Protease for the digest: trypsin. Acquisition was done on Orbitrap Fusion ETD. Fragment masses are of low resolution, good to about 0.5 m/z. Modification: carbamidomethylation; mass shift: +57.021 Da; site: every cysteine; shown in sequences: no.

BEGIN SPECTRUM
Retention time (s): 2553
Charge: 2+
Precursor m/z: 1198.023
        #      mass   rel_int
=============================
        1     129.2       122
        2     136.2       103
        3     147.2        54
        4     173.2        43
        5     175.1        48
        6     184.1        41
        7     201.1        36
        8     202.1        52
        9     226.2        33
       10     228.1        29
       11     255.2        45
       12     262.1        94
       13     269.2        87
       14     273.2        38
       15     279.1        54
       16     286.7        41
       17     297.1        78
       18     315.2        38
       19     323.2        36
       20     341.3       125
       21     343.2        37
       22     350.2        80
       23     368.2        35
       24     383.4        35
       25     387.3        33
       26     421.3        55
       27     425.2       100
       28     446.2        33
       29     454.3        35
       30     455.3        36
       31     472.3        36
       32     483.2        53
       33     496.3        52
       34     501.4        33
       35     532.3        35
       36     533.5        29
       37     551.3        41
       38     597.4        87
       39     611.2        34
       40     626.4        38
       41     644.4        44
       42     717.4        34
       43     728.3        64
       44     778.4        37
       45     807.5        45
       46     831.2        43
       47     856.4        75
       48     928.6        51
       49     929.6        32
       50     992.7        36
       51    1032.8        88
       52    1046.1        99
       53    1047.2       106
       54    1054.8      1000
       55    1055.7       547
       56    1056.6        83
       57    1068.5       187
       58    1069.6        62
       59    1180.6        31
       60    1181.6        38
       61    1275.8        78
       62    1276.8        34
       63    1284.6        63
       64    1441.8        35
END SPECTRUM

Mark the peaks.
129.2 is y1-H2O | 136.2 is Imm-Y | 425.2 is y3 | 262.1 is y2 | 597.4 is y5 | 297.1 is b4-H2O | 856.4 is y7 | 728.3 is y6 | 1284.6 is y11 | 147.2 is y1 | 483.2 is b6-H2O | 496.3 is y4 | 202.1 is b3 | 184.1 is b3-H2O | 1181.6 is b12-NH3 | 315.2 is b4 | 368.2 is b5-H2O | 717.4 is b8-H2O

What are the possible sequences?
GGSIADYAFNDSDPEKMTAYDK
Estimated confidence: secure, 99%